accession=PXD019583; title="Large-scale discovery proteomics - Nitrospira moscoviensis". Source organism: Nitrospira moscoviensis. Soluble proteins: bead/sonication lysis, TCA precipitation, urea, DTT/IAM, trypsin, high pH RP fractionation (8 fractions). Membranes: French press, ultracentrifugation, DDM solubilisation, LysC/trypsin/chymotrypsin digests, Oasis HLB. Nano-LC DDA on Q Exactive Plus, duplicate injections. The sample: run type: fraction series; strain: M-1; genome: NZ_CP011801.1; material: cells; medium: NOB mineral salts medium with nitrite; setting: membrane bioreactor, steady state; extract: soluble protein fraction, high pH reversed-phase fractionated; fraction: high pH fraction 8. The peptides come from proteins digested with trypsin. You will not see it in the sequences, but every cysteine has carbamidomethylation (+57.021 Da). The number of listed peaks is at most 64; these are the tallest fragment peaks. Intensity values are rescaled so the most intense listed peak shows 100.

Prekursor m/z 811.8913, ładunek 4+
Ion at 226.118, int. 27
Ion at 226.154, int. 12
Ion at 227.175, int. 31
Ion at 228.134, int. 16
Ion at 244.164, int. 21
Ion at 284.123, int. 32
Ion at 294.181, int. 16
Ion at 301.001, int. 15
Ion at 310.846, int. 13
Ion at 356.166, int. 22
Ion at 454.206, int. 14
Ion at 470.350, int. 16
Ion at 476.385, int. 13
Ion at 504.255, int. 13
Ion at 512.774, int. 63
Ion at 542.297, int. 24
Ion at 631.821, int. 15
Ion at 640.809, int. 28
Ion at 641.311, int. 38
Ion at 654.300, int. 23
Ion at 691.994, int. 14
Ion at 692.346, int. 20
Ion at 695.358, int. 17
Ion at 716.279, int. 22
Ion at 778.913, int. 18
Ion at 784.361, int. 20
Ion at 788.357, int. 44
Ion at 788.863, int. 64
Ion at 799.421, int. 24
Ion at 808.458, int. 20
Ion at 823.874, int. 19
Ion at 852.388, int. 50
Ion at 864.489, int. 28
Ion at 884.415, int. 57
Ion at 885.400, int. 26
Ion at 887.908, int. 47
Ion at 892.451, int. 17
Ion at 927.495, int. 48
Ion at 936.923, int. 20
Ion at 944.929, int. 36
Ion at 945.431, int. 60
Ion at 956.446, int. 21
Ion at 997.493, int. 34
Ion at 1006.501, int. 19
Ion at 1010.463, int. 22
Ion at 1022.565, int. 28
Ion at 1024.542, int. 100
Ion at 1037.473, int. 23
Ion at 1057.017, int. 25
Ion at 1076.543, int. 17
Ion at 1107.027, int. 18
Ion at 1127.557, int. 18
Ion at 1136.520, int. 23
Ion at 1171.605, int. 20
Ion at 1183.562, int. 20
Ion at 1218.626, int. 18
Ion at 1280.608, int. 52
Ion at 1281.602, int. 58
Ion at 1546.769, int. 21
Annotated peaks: 294.18 y2+ +FK; 542.30 y4+ +FT; 799.42 y7+ +TGV; 927.50 y9+ +GA; 1024.54 y10+ +P; 512.77 y10++; 1171.61 y11+ +F; 892.45 y19++; 356.17 b3+ +FAH; 716.28 b6+ +NMD; 1037.47 b9+ +LHA; 1136.52 b10+ +V; 654.30 b12++ +NG; 788.36 b16++; 823.87 b17++ +A; 852.39 b18++ +G; 887.91 b19++ +A; 945.43 b20++ +N(deam); 691.99 b22+++ +LA; 504.26 y10-NH3++; 936.92 b20-NH3++; 226.12 int. PGA; 788.86 b16++ isotope
Matches:
  FAHNMDLHAVNGPGGGAGAN(deam)LAFPGATGVFTFK	0.90
PTMs: deamidation on N20
Theoretical neutral mass: 3243.5560 Da
Matched intensity: 47%
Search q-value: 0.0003
Observed mass: 3243.536 Da